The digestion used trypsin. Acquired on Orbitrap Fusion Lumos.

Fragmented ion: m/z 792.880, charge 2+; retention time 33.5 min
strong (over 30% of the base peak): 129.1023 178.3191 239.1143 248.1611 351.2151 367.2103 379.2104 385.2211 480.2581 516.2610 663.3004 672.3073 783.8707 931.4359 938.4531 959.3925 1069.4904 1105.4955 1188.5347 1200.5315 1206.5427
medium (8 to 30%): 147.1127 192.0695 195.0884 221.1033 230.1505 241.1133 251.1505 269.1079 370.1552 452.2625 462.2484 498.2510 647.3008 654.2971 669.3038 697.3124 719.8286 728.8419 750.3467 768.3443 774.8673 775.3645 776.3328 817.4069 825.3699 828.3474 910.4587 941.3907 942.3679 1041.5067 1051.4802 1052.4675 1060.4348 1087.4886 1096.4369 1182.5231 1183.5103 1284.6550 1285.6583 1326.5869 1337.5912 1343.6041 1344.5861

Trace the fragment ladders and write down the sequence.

The precursor at m/z 792.880, charge 2+, has a neutral mass of 1583.745 Da.

y-ion ladder, read starting at the C-terminus, from H2O plus a proton (19.018):
y1 147.1127: +128.0949 = K
y2 248.1611: +101.0484 = T
y3 385.2211: +137.0600 = H
y4 516.2610: +131.0399 = M
y5 647.3008: +131.0398 = M
y7 817.4069: +170.1061 = a gap consistent with A + V, or G + L/I
y9 1105.4955: +288.0886 = a gap consistent with C(+71.04) + N
y10 1206.5427: +101.0472 = T
y11 1343.6041: +137.0614 = H
From the final y ion to the whole peptide (MH+): 241.15 = a gap consistent with L/I + Q

b ladder from the N-terminus, baseline proton = 1.007:
b 379.2104: +378.2031 = an unresolved gap
b 480.2581: +101.0477 = T
b 654.2971: +174.0390 = C(+71.04)
b 768.3443: +114.0472 = N
b 825.3699: +57.0256 = G
b 938.4531: +113.0832 = L/I
b 1069.4904: +131.0373 = M
b 1200.5315: +131.0411 = M
b 1337.5912: +137.0597 = H
Final b -> MH+ less water: 229.15 = a gap consistent with K + T

These singly charged ions give only part of the sequence: {241.15}HTC(+71.04)NGLMMHTK. Leu and Ile weigh the same, so both are written L.

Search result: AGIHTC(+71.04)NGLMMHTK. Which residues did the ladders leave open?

AGI accounts for the 241.15 gap (calc. 241.143).
The peptide's calculated mass is 1583.737 Da.

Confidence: confident, 99%
Peak labels: y(1) (147.1127); y(2) (248.1611); y(3) (385.2211); y(4) (516.2610); y(5) (647.3008); y(7) (817.4069); y(9) (1105.4955); y(10) (1206.5427); y(11) (1343.6041); y(11)^2 (672.3073); y(12)^2 (728.8419); b(4) (379.2104); b(5) (480.2581); b(6) (654.2971); b(7) (768.3443); b(8) (825.3699); b(9) (938.4531); b(10) (1069.4904); b(11) (1200.5315); b(12) (1337.5912); b(12)^2 (669.3038); b(13)^2 (719.8286); y(1)-18 (129.1023); y(2)-18 (230.1505); y(3)-18 (367.2103); y(4)-18 (498.2510); y(9)-18 (1087.4886); y(10)-18 (1188.5347); y(11)-17 (1326.5869); y(11)-18^2 (663.3004); b(5)-18 (462.2484); b(7)-18 (750.3467); b(10)-18 (1051.4802); b(10)-17 (1052.4675); b(11)-18 (1182.5231); b(11)-17 (1183.5103); a(4) (351.2151); a(5) (452.2625); a(9) (910.4587); p-18^2 (783.8707); internal-HT-18 (221.1033); internal-HT (239.1143); internal-MH-28 (241.1133); internal-IH (251.1505); internal-MH (269.1079); internal-MHT (370.1552)